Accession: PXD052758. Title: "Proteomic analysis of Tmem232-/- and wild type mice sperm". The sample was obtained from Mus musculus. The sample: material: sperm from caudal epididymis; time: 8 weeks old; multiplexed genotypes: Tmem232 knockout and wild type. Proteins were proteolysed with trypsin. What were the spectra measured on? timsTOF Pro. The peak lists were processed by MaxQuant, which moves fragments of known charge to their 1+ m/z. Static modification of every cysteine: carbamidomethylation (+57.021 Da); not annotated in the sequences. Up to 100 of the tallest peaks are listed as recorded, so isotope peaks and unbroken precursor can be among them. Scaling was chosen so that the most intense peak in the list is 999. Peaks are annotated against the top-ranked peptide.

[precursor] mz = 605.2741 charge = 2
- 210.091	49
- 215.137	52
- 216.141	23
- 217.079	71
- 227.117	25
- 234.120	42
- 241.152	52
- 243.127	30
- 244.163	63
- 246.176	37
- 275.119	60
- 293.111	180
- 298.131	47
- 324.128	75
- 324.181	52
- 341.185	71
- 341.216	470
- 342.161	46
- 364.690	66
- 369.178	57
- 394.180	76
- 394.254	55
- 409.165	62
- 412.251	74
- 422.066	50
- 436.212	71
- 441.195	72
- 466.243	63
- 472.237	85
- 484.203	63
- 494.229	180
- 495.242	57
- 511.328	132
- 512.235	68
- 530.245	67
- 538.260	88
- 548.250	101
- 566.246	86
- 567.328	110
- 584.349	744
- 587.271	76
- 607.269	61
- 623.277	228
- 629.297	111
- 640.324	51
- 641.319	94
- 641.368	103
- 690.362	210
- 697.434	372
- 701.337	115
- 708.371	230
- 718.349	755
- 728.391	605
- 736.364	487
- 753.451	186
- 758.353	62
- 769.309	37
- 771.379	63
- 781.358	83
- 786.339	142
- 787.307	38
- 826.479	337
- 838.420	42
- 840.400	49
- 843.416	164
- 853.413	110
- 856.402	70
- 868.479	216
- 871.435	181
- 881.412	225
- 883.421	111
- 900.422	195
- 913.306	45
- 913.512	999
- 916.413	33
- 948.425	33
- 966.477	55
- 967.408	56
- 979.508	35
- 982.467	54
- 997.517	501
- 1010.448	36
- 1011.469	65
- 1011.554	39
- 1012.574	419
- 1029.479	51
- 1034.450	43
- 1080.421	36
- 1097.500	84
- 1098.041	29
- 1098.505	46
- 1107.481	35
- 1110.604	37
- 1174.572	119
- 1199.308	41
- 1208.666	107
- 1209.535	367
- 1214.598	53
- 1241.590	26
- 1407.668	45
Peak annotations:
y4	587.271
y6	781.358
y8	967.408
y8++	484.203
b5	566.246
b6	623.277
b7	736.364
y2-H2O	293.111
b5-H2O	548.250
b7-H2O	718.349
b8-H2O	881.412
b9-H2O	1010.448
a2	215.137
a5	538.260
prec	1209.535
Likeliest peptide: ELGEHGLYEY
Conf.: 98%
Not ruled out: none close
Modifications: none
Formula: C55H76N12O19
Monoisotopic mass: 1208.5350 Da
Precursor error: -1.1 ppm
Cleavages seen: 5 of 9
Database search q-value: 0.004
Measured neutral mass: 1208.534 Da
Specificity: one end was not made by the enzyme